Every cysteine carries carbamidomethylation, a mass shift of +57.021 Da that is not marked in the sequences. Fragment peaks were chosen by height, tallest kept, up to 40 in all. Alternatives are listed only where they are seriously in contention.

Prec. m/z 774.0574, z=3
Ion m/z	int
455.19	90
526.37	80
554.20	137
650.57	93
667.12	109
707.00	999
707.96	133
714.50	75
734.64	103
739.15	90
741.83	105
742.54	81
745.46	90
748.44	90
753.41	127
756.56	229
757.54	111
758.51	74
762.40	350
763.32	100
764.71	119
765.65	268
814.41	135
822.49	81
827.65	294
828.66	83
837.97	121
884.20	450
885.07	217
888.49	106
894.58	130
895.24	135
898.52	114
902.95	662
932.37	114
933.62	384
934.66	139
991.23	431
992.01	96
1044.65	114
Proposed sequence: SDHDVILLQFTYGSRPQESK
Confidence: probable, 90%
Not ruled out: -
Modifications: none | Backbone bonds with an ion: 9 of 19 | Measured neutral mass: 2319.150 Da | Residues whose order the peaks leave open: S1-D2, F10-Y12, S14-K20
Fragment annotation:
  888.49 y8
  650.57 y11++
  714.50 y12++
  827.65 y14++
  884.20 y15++
  933.62 y16++
  991.23 y17++
  707.00 y18+++
  455.19 b4
  554.20 b5
  667.12 b6
  745.46 b13++
  814.41 y7-NH3

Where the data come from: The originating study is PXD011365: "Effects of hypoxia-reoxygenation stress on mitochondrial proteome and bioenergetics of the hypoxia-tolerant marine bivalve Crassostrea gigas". The biological source of the sample is Magallana gigas. Experimental condition: material: gill mitochondria; extract: phosphoprotein-enriched mitochondrial proteins. For digestion, trypsin was used. Low-resolution MS/MS; allow 0.5 m/z on fragment masses.